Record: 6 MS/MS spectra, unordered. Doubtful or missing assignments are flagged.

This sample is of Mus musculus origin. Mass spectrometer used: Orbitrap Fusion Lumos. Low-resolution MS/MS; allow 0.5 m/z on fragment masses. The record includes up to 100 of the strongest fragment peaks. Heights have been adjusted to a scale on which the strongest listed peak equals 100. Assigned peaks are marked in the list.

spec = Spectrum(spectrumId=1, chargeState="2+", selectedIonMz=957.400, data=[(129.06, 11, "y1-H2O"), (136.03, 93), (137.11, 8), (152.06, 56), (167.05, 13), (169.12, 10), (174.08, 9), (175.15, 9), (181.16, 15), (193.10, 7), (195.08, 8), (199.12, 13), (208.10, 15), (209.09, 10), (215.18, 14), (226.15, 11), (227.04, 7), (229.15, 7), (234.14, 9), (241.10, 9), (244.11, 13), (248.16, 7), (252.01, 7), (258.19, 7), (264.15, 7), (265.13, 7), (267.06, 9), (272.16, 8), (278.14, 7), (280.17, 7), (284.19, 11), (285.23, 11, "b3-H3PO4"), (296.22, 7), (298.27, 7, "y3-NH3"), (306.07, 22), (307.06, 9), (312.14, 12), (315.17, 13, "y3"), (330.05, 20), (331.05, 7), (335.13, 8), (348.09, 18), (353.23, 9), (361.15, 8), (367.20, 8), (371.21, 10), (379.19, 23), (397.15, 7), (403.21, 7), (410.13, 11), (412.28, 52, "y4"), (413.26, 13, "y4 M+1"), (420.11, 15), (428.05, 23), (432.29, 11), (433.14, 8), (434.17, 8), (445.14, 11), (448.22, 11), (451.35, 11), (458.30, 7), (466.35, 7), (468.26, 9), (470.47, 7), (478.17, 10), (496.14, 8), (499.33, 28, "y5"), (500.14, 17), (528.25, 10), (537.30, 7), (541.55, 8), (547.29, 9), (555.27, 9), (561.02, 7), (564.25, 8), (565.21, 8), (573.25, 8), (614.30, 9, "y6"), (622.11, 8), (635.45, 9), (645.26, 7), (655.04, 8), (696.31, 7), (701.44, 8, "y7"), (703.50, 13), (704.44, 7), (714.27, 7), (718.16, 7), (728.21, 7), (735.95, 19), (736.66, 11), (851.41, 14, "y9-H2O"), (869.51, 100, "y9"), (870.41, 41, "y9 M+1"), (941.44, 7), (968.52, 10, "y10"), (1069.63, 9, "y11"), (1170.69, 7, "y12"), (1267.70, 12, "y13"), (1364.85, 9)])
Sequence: S[Phospho]SQPS[Phospho]PTTVPASDSPPAK
Conf.: 45%
Other contenders: SS[Phospho]QPS[Phospho]PTTVPASDSPPAK (prob. 40%); S[Phospho]S[Phospho]QPSPTTVPASDSPPAK (prob. 10%)
Protein's organism: Mus musculus

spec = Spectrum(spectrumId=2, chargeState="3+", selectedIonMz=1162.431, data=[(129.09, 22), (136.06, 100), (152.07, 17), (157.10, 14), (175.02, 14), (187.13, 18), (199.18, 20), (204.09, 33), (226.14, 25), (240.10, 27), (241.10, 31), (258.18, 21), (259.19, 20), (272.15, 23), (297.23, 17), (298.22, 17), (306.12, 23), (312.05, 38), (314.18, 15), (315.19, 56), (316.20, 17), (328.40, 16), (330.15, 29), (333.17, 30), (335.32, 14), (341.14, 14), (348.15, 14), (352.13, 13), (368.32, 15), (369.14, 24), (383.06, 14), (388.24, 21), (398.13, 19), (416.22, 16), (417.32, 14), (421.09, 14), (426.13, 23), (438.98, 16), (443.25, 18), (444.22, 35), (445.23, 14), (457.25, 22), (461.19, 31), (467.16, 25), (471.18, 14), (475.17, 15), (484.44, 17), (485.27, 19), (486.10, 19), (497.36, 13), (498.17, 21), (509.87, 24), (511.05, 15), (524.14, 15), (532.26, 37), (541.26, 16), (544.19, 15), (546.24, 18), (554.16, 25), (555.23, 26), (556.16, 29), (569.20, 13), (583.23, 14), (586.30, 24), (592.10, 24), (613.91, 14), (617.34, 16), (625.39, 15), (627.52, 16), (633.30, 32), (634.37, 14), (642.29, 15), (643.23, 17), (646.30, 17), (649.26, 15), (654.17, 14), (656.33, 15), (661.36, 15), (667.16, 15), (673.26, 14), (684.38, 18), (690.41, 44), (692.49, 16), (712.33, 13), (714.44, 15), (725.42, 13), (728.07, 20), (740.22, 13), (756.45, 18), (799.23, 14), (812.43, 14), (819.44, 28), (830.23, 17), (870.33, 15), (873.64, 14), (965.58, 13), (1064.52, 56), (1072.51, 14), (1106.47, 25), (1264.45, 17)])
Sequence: unknown

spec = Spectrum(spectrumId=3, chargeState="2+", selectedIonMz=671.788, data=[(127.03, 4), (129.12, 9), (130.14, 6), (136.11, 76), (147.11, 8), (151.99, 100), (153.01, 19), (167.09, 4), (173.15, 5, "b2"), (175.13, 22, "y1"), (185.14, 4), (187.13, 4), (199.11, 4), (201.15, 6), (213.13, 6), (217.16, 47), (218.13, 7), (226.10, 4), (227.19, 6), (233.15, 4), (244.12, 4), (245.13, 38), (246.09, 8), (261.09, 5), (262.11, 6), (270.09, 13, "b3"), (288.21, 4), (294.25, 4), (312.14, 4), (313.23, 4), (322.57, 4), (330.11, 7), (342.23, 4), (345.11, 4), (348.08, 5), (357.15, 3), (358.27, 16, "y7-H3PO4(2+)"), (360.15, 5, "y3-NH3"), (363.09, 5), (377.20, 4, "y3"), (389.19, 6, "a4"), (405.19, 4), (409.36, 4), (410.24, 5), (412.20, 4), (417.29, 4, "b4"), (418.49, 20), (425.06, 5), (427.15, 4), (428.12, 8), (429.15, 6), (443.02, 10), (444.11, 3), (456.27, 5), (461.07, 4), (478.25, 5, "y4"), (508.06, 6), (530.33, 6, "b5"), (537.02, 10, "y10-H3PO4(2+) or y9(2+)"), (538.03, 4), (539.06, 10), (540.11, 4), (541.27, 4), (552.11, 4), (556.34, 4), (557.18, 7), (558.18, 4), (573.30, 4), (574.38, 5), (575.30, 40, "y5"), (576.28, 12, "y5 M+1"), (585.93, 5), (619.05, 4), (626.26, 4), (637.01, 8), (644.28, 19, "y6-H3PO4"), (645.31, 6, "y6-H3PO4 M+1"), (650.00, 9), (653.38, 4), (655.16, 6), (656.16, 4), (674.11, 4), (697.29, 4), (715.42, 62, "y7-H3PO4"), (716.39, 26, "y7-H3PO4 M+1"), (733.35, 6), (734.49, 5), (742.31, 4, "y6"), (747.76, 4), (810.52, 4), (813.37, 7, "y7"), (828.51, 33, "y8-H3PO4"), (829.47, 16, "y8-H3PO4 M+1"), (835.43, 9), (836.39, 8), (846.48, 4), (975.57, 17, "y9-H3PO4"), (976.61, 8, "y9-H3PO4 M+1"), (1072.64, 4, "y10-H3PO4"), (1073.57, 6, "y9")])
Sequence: GDPFLAS[Phospho]PTSDR
Conf.: 99%
Modified residues: phosphorylation on S7
Theoretical neutral mass: 1341.5602 Da
Intensity explained: 35%
Protein's organism: Mus musculus

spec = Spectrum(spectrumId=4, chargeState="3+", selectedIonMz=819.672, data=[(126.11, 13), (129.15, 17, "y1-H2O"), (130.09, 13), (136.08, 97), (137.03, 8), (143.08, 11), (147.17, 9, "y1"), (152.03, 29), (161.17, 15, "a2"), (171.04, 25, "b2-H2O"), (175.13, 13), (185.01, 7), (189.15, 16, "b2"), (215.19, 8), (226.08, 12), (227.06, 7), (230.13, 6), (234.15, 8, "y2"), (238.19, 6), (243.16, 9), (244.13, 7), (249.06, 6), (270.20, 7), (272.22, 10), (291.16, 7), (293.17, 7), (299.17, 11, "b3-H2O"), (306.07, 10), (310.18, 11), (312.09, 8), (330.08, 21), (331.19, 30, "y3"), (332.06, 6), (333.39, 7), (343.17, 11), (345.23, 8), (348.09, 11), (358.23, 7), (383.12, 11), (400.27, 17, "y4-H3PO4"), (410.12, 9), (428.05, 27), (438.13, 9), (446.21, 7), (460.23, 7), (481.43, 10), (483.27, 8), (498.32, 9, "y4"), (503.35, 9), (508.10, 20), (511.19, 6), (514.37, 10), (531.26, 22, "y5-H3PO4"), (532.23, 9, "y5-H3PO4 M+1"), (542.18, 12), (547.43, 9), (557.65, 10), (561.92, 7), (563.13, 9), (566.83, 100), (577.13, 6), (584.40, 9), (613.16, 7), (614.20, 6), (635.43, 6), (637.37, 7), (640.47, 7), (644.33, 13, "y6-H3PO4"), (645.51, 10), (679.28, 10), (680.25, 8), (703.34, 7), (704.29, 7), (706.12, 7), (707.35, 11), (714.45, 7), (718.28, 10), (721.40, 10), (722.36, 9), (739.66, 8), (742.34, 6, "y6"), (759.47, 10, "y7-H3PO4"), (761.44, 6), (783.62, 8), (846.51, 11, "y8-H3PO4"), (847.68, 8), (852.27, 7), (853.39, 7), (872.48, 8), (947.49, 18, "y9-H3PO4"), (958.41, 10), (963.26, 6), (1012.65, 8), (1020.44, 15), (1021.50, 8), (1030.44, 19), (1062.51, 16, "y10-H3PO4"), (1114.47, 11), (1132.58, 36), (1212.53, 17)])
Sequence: STQSENQHQGAQDTSDLMS[Phospho]PSK at M+1
Conf.: 98%
Modified residues: phosphorylation on S19
Theoretical neutral mass: 2454.9959 Da
Intensity explained: 21%
Protein's organism: Mus musculus

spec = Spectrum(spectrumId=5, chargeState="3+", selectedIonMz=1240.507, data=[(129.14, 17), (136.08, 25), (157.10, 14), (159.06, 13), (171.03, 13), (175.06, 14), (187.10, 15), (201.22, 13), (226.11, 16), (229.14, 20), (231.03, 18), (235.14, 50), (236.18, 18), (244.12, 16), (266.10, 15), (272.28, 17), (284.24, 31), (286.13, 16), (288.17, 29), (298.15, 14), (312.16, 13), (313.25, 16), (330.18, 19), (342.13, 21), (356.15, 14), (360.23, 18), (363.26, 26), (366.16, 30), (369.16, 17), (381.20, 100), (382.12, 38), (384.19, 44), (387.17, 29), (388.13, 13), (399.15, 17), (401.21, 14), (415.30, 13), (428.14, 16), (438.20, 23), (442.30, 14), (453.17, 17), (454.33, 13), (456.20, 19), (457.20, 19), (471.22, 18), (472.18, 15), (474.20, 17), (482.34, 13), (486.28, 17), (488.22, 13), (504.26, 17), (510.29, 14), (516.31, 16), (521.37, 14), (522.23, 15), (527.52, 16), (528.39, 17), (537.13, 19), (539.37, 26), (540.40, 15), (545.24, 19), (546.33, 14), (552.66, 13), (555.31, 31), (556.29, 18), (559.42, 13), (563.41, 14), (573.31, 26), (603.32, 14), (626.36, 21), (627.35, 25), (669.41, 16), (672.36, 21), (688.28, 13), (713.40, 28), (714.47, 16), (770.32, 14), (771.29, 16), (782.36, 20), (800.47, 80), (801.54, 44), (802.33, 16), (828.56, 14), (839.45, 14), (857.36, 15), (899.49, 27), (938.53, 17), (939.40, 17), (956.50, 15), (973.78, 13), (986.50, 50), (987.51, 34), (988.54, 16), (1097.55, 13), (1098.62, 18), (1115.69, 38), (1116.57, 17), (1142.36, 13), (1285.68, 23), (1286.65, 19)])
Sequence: unidentified

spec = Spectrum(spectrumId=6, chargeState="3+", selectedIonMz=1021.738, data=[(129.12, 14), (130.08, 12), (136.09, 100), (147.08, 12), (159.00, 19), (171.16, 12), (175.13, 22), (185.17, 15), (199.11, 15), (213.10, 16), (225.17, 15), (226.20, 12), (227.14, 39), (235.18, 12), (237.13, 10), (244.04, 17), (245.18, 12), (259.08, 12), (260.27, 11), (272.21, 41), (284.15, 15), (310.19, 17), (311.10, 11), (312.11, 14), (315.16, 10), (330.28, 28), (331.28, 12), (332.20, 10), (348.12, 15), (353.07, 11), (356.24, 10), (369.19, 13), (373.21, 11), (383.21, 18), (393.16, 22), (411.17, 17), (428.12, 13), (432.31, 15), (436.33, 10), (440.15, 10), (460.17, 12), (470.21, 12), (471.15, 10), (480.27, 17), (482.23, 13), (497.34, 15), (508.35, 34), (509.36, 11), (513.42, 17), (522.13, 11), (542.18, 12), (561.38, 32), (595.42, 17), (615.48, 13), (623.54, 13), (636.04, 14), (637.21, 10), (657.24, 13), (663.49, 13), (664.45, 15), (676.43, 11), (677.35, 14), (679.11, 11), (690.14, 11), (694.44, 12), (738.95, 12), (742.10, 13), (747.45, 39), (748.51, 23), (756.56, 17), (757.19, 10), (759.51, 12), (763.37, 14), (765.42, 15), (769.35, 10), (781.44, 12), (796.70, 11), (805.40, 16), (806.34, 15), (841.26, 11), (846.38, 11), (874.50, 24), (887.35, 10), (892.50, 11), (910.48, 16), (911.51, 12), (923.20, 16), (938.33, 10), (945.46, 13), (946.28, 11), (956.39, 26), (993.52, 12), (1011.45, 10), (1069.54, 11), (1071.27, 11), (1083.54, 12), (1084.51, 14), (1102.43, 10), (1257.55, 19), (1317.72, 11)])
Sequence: none found